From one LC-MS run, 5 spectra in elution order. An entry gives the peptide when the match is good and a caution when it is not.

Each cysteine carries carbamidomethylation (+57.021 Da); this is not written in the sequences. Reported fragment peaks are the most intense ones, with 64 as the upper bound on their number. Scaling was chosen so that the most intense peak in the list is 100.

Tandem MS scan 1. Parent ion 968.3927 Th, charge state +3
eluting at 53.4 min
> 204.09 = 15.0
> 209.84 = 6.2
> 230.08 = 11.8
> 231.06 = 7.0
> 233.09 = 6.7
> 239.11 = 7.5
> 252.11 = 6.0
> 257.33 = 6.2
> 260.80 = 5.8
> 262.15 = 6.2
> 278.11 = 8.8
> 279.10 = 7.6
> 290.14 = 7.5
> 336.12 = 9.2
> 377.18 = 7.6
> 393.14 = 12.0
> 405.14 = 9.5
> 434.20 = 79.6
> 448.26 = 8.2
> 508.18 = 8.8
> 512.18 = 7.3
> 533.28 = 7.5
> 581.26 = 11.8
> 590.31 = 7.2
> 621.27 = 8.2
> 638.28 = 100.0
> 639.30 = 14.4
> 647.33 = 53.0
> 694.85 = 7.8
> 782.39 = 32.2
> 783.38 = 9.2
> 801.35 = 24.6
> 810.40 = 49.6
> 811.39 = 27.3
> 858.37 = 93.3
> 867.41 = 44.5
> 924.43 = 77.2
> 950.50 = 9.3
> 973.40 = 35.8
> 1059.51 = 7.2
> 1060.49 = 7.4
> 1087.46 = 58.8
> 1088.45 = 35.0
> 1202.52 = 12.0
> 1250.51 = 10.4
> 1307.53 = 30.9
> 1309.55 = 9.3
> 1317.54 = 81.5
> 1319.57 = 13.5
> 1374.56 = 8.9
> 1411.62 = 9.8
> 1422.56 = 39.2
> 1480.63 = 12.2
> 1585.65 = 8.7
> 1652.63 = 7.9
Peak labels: no assignments
Likeliest peptide: no reliable match
Neutral mass: 2902.156 Da

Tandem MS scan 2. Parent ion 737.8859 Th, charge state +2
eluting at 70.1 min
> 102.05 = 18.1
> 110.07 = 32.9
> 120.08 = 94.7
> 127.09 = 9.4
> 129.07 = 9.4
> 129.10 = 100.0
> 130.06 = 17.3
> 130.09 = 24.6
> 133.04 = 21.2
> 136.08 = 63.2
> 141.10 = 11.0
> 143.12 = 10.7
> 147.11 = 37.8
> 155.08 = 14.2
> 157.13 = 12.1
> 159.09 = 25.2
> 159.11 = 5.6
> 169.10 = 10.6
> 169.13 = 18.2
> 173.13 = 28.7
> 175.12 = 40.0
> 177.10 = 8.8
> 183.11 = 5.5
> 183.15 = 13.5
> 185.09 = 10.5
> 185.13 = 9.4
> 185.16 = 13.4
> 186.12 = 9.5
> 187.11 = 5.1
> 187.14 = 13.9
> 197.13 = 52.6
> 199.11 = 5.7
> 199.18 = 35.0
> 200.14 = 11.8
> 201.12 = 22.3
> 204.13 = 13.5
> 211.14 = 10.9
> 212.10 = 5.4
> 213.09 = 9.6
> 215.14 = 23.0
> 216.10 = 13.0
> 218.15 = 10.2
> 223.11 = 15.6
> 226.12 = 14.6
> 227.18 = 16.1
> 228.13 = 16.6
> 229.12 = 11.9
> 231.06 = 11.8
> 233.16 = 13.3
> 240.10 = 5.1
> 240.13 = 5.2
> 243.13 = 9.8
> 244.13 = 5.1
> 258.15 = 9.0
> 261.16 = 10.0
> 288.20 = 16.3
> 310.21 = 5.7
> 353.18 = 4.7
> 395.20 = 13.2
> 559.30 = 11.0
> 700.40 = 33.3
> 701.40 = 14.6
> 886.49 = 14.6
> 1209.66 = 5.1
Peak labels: no assignments
Likeliest peptide: no reliable match
Neutral mass: 1473.757 Da

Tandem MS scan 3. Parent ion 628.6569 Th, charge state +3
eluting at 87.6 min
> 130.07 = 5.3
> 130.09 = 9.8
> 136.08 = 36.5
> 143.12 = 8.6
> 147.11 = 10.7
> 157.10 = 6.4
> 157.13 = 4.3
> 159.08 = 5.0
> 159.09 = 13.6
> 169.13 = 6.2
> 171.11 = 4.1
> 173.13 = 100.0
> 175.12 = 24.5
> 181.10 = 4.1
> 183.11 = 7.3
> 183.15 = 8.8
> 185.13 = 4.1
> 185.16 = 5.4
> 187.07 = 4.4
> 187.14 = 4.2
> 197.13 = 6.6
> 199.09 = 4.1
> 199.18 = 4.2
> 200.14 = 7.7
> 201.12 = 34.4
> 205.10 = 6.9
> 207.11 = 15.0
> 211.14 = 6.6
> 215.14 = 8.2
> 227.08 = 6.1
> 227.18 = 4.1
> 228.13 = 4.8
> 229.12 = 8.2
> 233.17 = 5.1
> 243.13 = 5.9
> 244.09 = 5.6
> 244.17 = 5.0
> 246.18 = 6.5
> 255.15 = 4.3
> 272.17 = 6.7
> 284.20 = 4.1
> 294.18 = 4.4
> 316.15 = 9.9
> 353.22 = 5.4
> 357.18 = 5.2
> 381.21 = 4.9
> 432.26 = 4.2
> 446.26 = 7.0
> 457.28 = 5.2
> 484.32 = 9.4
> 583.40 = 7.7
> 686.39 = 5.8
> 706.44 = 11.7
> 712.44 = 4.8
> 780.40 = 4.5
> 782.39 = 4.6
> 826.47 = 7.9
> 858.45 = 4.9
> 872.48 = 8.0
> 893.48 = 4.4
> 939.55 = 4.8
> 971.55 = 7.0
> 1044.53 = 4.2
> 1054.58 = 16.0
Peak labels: no assignments
Likeliest peptide: no confident match
Neutral mass: 1882.949 Da

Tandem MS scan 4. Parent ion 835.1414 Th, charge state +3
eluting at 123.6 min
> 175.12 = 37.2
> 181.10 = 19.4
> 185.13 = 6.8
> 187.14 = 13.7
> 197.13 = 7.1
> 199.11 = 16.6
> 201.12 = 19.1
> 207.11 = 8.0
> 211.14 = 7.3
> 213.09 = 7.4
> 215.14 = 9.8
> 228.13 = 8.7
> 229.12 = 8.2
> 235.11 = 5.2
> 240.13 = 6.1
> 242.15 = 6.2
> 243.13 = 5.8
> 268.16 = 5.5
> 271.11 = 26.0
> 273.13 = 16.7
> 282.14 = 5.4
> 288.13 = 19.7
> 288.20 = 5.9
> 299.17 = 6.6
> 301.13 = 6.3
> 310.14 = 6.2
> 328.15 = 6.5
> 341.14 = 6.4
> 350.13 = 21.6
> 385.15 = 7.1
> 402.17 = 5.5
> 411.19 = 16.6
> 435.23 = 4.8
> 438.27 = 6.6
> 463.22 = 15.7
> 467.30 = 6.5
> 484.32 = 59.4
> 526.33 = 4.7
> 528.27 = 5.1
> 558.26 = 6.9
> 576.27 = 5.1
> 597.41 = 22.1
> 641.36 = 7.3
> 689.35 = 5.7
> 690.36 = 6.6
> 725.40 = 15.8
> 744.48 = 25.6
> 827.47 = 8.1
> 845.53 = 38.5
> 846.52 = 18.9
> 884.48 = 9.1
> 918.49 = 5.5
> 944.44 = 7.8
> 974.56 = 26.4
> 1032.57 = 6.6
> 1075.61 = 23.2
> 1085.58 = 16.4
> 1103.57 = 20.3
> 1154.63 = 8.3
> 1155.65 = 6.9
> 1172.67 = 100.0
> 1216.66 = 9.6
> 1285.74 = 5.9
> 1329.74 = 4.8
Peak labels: no assignments
Likeliest peptide: no peptide assigned
Neutral mass: 2502.402 Da

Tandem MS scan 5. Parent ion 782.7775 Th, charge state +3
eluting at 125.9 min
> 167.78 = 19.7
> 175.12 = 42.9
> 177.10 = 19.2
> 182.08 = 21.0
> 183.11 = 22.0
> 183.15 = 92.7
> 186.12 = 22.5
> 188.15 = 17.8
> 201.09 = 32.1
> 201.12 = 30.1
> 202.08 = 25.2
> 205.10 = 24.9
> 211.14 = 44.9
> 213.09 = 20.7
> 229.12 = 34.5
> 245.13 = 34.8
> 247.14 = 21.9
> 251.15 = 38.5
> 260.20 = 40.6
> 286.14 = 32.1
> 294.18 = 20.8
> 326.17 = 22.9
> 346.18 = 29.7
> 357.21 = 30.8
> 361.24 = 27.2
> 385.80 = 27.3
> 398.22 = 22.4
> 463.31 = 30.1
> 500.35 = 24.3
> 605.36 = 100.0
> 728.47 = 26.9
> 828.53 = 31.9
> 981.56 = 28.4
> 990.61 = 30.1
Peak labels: no assignments
Likeliest peptide: unassigned
Neutral mass: 2345.311 Da

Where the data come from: Material from Homo sapiens was analysed. Conditions of this sample: strain: HBLAK; material: cultured cells; genotype: empty vector control; health: benign urothelial; medium: CnT-Prime epithelial culture medium. The enzyme used for digestion was trypsin. How were the spectra acquired? On Q Exactive, using HCD.